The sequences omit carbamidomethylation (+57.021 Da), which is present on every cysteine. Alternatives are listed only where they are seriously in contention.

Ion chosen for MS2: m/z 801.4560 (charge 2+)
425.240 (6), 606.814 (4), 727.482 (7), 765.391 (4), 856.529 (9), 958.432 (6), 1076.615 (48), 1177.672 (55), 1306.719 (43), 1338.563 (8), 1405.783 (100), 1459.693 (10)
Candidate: PVVETGYENLLLVR (probable, 90%)
Mods: none | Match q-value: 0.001 | Protein's organism: Arabidopsis thaliana | Observed mass: 1600.897 Da | Order not shown by the fragments: P1-V2, G6-Y7, N9-R14
Fragment assignments: 727.482 y6, 856.529 y7, 1076.615 y9, 1177.672 y10, 1306.719 y11, 1405.783 y12, 425.240 b4

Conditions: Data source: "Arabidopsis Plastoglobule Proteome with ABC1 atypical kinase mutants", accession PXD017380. The sample analysed here came from Arabidopsis thaliana. Recorded for this sample: strain: Col-0; time: 2.5 weeks growth; medium: soil, 16 hour photoperiod. The digesting enzyme was trypsin. The experiment used Q Exactive as its mass spectrometer.